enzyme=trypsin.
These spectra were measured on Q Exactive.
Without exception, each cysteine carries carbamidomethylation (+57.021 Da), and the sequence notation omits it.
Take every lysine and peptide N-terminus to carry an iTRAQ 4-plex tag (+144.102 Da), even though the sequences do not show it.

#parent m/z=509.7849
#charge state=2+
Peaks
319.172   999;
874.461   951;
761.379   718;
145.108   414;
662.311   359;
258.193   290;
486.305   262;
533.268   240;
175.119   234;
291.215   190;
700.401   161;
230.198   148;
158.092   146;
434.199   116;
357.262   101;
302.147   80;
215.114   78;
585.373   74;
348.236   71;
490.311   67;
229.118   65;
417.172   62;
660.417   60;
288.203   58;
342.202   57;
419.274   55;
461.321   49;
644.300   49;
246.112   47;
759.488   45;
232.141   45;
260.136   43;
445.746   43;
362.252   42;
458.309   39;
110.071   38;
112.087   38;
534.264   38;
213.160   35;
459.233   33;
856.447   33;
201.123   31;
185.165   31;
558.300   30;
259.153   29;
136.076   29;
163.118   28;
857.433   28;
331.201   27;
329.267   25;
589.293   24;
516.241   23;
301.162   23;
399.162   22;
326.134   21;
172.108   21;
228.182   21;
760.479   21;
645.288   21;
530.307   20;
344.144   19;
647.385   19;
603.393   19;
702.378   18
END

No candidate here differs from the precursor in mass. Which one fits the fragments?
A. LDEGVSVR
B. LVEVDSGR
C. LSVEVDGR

It is B, LVEVDSGR. Tally of matched b and y ions: 3 for A, 12 for B and 4 for C.

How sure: 0.99
Fragment annotation:
175.119: y1+
232.141: y2+
319.172: y3+
434.199: y4+
533.268: y5+
662.311: y6+
761.379: y7+
258.193: b1+
357.262: b2+
486.305: b3+
585.373: b4+
700.401: b5+
158.092: y1-NH3+
215.114: y2-NH3+
301.162: y3-H2O+
302.147: y3-NH3+
417.172: y4-NH3+
516.241: y5-NH3+
644.300: y6-H2O+
645.288: y6-NH3+
230.198: a1+
329.267: a2+
458.309: a3+
201.123: int. VE-CO
229.118: int. VE
326.134: int. EVD-H2O
344.144: int. EVD
112.087: imm(R-NH3)
145.108: cleaved tag